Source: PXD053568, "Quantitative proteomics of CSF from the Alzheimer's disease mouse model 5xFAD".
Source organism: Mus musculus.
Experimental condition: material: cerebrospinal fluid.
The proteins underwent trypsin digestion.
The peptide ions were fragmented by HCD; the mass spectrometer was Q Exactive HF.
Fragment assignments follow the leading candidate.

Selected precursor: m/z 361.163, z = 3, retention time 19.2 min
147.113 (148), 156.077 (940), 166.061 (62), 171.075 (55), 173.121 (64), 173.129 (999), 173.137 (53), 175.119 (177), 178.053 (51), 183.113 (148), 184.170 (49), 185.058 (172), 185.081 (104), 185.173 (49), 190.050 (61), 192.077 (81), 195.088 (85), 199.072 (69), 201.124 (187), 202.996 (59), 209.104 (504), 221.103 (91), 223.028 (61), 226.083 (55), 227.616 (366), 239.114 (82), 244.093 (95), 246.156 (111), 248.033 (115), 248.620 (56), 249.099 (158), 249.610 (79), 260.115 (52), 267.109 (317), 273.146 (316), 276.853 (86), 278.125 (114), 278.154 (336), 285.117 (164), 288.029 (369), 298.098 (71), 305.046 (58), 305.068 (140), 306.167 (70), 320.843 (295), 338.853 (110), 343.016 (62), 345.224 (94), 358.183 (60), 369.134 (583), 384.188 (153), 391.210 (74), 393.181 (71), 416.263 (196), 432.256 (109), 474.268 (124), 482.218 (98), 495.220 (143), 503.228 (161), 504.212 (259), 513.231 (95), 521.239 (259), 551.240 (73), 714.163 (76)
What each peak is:
156.077,y1
369.134,b3
209.104,b2
267.109,y2-H2O
285.117,y2
384.188,y3
495.220,y4-H2O
482.218,b4
513.231,y4
551.240,b5-H2O
Putative IDs: {"AHC[+57.0215]LSEVEH": "secure, 99%"}
Calculated monoisotopic mass: 1080.4658 Da
Share of listed intensity explained: 29%
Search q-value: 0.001
Protein match: Albumin (Alb, P07724)
Position in protein: 311-319
Protein's organism: Mus musculus
Residues whose order the peaks leave open: A1-H2